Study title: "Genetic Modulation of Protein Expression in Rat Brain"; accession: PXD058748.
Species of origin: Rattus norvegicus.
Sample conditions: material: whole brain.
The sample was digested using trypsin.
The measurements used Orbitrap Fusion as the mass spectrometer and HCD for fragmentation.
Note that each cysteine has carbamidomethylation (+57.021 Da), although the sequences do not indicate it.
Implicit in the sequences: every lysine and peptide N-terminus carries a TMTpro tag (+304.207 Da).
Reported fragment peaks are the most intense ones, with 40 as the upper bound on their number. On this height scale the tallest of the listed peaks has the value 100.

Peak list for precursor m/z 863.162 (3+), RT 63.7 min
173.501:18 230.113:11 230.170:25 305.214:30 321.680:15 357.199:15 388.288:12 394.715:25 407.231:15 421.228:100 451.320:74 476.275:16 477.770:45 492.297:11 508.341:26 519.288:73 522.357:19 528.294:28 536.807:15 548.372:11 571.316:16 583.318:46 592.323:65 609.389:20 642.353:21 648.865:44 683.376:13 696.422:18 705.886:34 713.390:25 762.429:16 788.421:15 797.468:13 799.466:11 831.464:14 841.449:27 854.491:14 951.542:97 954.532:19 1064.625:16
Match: EHAAQLTQLNILPGTSTGK
Certainty: firm
PTMs: only the fixed ones
Molecular formula: C101[13C]14H193N27[15N]4O35
Theoretical neutral mass: 2586.4626 Da
Intensity explained: 82%
Order not fixed by the main ion series: E1-H2
Assigned peaks:
451.32 y1+ +K
508.34 y2+ +G
609.39 y3+ +T
696.42 y4+ +S
797.47 y5+ +T
854.49 y6+ +G
951.54 y7+ +P
476.28 y7++
1064.63 y8+ +L
571.32 b2+ +EH
642.35 b3+ +A
321.68 b3++
713.39 b4+ +A
357.20 b4++
841.45 b5+ +Q
421.23 b5++
954.53 b6+ +L
477.77 b6++
528.29 b7++ +T
592.32 b8++ +Q
648.87 b9++ +L
705.89 b10++ +N
762.43 b11++ +I
519.29 b7-H2O++
583.32 b8-H2O++
230.11 internal-TQ
305.21 tag ion